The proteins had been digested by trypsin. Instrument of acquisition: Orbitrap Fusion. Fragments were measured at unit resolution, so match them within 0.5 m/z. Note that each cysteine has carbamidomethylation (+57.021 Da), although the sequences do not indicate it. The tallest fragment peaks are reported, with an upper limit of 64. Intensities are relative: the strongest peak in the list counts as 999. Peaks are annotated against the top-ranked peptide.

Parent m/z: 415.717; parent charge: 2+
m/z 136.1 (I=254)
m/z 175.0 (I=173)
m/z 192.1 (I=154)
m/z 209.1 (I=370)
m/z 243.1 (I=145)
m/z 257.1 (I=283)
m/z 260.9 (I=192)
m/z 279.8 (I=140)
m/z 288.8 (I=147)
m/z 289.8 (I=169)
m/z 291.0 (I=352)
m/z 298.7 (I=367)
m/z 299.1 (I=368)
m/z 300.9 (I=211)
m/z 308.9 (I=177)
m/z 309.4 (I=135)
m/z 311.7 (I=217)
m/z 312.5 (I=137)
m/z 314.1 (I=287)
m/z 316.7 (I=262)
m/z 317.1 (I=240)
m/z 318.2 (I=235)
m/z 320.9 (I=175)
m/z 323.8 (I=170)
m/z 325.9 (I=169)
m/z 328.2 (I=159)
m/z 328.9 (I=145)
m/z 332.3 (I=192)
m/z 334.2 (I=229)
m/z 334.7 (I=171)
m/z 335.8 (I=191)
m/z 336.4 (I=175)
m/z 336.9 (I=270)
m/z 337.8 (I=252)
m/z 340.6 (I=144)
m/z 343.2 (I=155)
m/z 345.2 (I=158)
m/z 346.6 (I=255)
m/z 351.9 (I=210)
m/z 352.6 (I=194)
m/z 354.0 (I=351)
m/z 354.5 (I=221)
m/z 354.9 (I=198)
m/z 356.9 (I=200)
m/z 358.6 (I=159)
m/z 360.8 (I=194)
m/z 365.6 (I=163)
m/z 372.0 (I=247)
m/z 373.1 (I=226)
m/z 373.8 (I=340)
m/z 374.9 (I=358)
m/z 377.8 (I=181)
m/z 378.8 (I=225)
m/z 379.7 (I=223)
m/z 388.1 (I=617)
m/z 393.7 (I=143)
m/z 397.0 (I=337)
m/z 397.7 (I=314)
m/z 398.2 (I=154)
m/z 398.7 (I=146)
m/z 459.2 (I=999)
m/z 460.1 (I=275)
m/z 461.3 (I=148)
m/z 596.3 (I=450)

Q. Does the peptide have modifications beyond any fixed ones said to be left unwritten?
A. None to report.

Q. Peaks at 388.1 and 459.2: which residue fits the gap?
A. The gap amounts to 71.1; the matching residue is alanine (A) at residue mass 71.0.

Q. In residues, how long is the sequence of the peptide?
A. 8 amino acid residues.

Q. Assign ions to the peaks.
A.
mz,ion
175.0,y1 +R
388.1,y4 +GGV
459.2,y5 +A
596.3,y6 +H
299.1,y6 2+
372.0,b3 +YAH
354.0,b3-H2O
460.1,y5 iso1

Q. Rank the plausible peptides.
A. YAHAGGVR
Certainty: 98%